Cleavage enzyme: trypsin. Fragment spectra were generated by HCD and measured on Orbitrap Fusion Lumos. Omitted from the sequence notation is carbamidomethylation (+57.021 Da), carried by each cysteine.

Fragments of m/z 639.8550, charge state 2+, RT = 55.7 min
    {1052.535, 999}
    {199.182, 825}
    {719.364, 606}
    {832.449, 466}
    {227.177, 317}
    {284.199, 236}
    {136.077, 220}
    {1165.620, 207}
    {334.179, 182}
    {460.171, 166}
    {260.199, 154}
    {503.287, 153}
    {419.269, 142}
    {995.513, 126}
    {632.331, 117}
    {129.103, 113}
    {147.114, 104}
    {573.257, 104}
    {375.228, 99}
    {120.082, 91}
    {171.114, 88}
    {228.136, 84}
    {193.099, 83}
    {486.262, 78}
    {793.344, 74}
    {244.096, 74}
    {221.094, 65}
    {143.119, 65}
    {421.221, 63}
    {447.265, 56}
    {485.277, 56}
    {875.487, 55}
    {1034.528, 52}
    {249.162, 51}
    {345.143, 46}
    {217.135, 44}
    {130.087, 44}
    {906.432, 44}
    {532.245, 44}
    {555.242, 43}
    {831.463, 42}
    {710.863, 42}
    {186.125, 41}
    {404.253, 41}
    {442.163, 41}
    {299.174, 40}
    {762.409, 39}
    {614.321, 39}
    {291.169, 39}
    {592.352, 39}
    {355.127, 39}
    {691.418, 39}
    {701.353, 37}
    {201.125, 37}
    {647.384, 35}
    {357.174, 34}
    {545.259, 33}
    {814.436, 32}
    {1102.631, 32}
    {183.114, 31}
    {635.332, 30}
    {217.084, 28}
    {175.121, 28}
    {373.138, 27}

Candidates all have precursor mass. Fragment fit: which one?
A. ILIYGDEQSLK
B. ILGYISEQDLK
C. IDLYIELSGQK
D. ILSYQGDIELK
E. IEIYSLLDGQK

Choose B, ILGYISEQDLK. Series b and y, matched ions: 6 for A, 14 for B, 2 for C, 5 for D and 2 for E.

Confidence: almost certain, 99%
Fragment matches: 129.103 is y1-H2O, 130.087 is y1-NH3, 136.077 is immonium Y, 143.119 is LG-CO internal, 147.114 is y1, 171.114 is LG internal, 183.114 is IS-H2O internal, 193.099 is GY-CO internal, 199.182 is a2, 201.125 is IS internal, 217.084 is SE internal, 221.094 is GY internal, 227.177 is b2, 244.096 is QD internal, 260.199 is y2, 284.199 is b3, 334.179 is LGY internal, 345.143 is SEQ internal, 355.127 is EQD-H2O internal, 373.138 is EQD internal, 375.228 is y3, 419.269 is a4, 447.265 is b4, 460.171 is SEQD internal, 485.277 is y4-H2O, 486.262 is y4-NH3, 503.287 is y4, 614.321 is y5-H2O, 632.331 is y5, 647.384 is b6, 701.353 is y6-H2O, 719.364 is y6, 814.436 is y7-H2O, 832.449 is y7, 995.513 is y8, 1034.528 is y9-H2O, 1052.535 is y9, 1165.620 is y10